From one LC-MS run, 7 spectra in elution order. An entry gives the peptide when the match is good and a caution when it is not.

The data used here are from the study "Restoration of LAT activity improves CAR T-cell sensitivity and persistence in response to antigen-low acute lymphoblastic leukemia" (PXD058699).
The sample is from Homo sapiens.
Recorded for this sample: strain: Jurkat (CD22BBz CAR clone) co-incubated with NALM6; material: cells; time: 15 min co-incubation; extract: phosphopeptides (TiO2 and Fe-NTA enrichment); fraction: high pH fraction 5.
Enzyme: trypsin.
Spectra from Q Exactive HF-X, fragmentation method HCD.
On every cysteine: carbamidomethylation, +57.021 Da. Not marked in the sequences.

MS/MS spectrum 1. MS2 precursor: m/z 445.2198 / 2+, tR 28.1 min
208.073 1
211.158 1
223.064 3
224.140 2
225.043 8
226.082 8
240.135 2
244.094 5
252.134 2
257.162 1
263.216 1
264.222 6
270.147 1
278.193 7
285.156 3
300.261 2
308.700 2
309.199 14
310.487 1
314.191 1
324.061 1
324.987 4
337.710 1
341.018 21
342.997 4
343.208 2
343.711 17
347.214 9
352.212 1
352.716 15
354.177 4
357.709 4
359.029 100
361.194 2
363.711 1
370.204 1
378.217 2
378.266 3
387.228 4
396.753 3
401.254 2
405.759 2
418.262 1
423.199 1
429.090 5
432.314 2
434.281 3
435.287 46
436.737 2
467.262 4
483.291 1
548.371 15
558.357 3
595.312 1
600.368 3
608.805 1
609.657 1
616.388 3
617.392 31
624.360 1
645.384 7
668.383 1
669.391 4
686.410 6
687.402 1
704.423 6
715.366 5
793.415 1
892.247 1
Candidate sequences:
#1 SSS(+79.97)LGNLK(+4.03) [98%]
Interpreted peaks:
264.222  y2
378.266  y3
435.287  y4
548.371  y5
715.366  y6
418.262  y4-NH3
617.392  y6-H3PO4
309.199  y6-H3PO4(2+)
704.423  y7-H3PO4
352.716  y7-H3PO4(2+)
244.094  b3-H3PO4
324.061  b3-H2O
285.156  int LGN

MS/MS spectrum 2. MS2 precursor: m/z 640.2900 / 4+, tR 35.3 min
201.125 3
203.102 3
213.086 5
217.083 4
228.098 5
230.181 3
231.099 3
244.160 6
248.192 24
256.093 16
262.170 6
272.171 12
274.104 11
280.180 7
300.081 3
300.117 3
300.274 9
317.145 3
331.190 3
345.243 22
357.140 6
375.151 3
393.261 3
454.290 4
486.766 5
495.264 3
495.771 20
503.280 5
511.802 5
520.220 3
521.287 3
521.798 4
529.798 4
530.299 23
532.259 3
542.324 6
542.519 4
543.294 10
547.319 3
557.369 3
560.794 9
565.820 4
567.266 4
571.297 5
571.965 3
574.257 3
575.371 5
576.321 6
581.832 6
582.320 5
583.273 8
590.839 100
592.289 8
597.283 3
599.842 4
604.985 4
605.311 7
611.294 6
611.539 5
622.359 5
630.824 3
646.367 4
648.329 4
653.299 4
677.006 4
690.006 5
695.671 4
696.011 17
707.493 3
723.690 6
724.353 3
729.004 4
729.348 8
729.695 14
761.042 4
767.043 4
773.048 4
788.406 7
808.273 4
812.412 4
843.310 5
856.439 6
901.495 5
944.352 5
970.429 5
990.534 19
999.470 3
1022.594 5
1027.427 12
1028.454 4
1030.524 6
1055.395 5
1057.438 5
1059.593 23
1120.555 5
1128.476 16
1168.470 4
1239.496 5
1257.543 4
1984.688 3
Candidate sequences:
#1 GSETGSETHESDLAPS(+79.97)DK(+4.03)EAPTPK(+4.03) [50%]
#2 GSETGSETHESDLAPSDK(+4.03)EAPT(+79.97)PK(+4.03) [15%]
The peaks do not settle the modification site.
Interpreted peaks for the first candidate:
248.192  y2
646.367  y6
274.104  b3
375.151  b4
230.181  y2-H2O
1059.593  y10-H3PO4
530.299  y10-H3PO4(2+)
565.820  y11-H3PO4(2+)
622.359  y12-H3PO4(2+)
856.439  y16-H3PO4(2+)
256.093  b3-H2O
357.140  b4-H2O

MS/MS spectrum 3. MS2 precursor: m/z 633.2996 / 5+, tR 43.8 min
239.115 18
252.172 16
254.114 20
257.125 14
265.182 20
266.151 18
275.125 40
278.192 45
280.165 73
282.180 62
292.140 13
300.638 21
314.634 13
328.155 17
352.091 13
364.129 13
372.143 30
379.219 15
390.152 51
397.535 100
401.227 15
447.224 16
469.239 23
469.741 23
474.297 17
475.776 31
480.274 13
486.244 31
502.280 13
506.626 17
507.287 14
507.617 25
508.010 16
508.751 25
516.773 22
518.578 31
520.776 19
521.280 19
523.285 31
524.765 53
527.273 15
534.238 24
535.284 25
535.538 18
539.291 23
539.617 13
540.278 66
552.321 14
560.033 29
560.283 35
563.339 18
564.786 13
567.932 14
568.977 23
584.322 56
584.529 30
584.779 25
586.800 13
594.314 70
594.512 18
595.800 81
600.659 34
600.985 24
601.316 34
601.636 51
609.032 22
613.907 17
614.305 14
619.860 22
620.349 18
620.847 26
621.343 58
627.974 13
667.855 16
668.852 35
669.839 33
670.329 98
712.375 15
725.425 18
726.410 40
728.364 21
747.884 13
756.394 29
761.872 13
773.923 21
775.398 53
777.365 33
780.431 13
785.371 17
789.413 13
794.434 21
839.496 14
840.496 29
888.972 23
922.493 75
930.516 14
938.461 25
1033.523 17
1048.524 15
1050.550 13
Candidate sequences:
#1 HHDTHFGR(+6.02)LT(+79.97)PVS(+79.97)PVQHQGATVNNTNK(+4.03) [80%]
#2 HHDT(+79.97)HFGR(+6.02)LTPVS(+79.97)PVQHQGATVNNTNK(+4.03) [10%]
The peaks do not settle the modification site.
Interpreted peaks for the first candidate:
265.182  y2
480.274  y4
594.314  y5
794.434  y7
922.493  y9
1050.550  y10
756.394  y14(2+)
275.125  b2
390.152  b3
314.634  b5(2+)
1033.523  y10-NH3
516.773  y10-H2O(2+)
747.884  y14-NH3(2+)
888.972  y17-H3PO4(2+)
372.143  b3-H2O
595.800  b10-H3PO4(2+)
777.365  b13-H3PO4(2+)
257.125  int QGA
364.129  int PVS(+79.97)

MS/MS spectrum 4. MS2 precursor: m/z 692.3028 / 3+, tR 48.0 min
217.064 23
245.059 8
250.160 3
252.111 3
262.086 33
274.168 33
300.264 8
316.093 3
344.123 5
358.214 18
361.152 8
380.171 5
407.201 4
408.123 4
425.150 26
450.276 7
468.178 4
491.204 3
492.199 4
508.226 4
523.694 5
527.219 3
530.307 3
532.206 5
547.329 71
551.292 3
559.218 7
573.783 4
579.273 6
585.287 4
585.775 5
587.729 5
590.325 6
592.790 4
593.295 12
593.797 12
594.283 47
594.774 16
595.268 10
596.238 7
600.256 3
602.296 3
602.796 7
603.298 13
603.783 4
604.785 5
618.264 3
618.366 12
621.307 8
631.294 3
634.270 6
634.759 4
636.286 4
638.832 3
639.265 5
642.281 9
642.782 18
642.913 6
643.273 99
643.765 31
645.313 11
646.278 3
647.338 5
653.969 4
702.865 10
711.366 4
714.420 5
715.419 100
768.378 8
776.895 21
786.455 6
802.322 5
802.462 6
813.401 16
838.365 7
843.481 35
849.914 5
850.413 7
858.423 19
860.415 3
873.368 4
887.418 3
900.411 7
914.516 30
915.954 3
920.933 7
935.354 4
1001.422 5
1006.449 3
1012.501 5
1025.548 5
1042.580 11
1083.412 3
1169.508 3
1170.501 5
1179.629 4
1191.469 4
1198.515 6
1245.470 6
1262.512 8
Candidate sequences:
#1 M(+15.99)NYMQNHQAGAPAPS(+79.97)LSR(+6.02) [50%]
#2 M(+15.99)NYMQNHQAGAPAPSLS(+79.97)R(+6.02) [50%]
The peaks do not settle the modification site.
Interpreted peaks for the first candidate:
645.313  y5
813.401  y7
407.201  y7(2+)
1012.501  y10
262.086  b2
425.150  b3
935.354  b7
468.178  b7(2+)
532.206  b8(2+)
1191.469  b10
596.238  b10(2+)
1262.512  b11
250.160  y2-H2O
450.276  y4-H3PO4
547.329  y5-H3PO4
274.168  y5-H3PO4(2+)
618.366  y6-H3PO4
715.419  y7-H3PO4
358.214  y7-H3PO4(2+)
786.455  y8-H3PO4
843.481  y9-H3PO4
914.516  y10-H3PO4
1042.580  y11-H3PO4
1179.629  y12-H3PO4
590.325  y12-H3PO4(2+)
647.338  y13-H3PO4(2+)
711.366  y14-H3PO4(2+)
776.895  y15-H3PO4(2+)
858.423  y16-H3PO4(2+)
245.059  b2-NH3
361.152  b3-CH4SO
408.123  b3-NH3
523.694  b8-NH3(2+)
559.218  b9-NH3(2+)
587.729  b10-NH3(2+)
1198.515  b11-CH4SO
1245.470  b11-NH3
252.111  int NH
380.171  int QNH
508.226  int QNHQ

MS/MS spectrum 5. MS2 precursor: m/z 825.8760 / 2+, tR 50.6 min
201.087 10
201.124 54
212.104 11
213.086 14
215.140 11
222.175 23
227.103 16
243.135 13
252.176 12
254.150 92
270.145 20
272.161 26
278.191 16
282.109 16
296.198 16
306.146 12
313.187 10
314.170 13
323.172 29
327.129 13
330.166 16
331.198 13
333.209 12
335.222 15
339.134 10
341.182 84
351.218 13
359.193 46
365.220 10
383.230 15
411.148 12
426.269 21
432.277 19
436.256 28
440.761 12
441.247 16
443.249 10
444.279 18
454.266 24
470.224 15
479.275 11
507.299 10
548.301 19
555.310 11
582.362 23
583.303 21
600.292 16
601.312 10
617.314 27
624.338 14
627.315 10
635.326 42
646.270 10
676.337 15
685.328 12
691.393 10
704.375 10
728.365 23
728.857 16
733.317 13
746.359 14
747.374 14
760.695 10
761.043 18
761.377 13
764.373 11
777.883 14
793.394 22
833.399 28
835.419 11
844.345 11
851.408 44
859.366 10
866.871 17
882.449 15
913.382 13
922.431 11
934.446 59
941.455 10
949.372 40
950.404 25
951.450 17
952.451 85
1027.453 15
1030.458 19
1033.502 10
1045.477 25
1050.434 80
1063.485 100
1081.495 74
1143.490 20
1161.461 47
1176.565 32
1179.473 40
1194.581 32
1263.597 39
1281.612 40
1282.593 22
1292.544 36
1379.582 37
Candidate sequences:
#1 ASLSLETSESS(+79.97)QEAK(+4.03) [95%]
Interpreted peaks:
222.175  y2
351.218  y3
479.275  y4
646.270  y5
733.317  y6
949.372  y8
1050.434  y9
1179.473  y10
1292.544  y11
1379.582  y12
272.161  b3
359.193  b4
601.312  b6
333.209  y3-H2O
548.301  y5-H3PO4
635.326  y6-H3PO4
764.373  y7-H3PO4
844.345  y7-H2O
851.408  y8-H3PO4
952.451  y9-H3PO4
1081.495  y10-H3PO4
1161.461  y10-H2O
1194.581  y11-H3PO4
1281.612  y12-H3PO4
254.150  b3-H2O
341.182  b4-H2O
454.266  b5-H2O
583.303  b6-H2O
331.198  a4
201.087  int EA
201.124  int SL
215.140  int LE-CO
243.135  int LE
330.166  int SLE
443.249  int LSLE

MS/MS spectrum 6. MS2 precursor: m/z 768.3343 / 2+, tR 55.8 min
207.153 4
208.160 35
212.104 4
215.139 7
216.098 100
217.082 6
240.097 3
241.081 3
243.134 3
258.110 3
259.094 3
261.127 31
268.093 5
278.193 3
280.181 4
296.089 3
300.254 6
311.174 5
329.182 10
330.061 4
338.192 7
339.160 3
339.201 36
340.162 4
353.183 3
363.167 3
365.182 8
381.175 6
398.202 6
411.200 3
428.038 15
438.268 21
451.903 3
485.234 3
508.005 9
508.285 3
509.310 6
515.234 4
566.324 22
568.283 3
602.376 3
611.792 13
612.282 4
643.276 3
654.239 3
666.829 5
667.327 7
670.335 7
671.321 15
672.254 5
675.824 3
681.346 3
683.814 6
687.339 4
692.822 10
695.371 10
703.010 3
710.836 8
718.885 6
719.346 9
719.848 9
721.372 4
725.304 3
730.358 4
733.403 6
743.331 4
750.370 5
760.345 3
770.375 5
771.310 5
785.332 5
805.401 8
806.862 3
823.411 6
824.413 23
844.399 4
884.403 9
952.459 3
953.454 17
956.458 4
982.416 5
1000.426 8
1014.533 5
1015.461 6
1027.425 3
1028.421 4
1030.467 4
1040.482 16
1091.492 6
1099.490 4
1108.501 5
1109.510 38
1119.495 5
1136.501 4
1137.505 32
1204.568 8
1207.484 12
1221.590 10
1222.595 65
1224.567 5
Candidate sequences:
#1 SQLS(+79.97)SEEEGAVMGK(+4.03) [99%]
Interpreted peaks:
208.160  y2
339.201  y3
438.268  y4
509.310  y5
566.324  y6
695.371  y7
824.413  y8
953.454  y9
1040.482  y10
1207.484  y11
216.098  b2
329.182  b3
1109.510  y11-H3PO4
1222.595  y12-H3PO4
675.824  y13-H3PO4(2+)
311.174  b3-H2O
398.202  b4-H3PO4
485.234  b5-H3PO4
1000.426  b10-H3PO4
1099.490  b11-H3PO4
719.346  precursor-H3PO4(2+)
217.082  int SE
240.097  int EGA-H2O
241.081  int EE-H2O
258.110  int EGA
259.094  int EE
719.848  precursor-H3PO4(2+) 13C

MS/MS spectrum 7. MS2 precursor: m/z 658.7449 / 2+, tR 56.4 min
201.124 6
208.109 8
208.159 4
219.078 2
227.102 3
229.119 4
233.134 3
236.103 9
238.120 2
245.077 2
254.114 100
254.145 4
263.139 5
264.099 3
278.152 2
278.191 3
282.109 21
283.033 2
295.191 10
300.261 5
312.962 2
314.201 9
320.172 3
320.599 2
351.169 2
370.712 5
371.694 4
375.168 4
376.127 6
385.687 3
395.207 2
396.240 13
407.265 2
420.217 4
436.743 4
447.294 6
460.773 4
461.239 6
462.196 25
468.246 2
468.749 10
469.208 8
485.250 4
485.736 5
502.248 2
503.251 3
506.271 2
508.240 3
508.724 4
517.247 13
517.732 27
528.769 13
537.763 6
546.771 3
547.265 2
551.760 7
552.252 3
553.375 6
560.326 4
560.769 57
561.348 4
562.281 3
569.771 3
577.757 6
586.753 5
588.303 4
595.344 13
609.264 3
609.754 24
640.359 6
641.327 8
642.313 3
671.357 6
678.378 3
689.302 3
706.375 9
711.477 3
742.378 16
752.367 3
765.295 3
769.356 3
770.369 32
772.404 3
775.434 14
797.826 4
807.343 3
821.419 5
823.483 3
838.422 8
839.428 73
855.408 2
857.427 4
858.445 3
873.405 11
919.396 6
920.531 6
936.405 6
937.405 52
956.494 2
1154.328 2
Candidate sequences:
#1 DS(+79.97)PPT(+79.97)PTM(+15.99)YK(+4.03) [95%]
Interpreted peaks:
314.201  y2
461.239  y3
562.281  y4
937.405  y7
469.208  y7(2+)
517.732  y8(2+)
283.033  b2
641.327  y5-H2O
642.313  y5-NH3
742.378  y6-H3PO4
371.694  y6-H3PO4(2+)
839.428  y7-H3PO4
873.405  y7-CH4SO
919.396  y7-H2O
420.217  y7-H3PO4(2+)
468.749  y8-H3PO4(2+)
485.736  y8-CH4SO(2+)
508.724  y8-H2O(2+)
282.109  b3-H3PO4
609.754  precursor-H3PO4(2+)
376.127  int PPT(+79.97)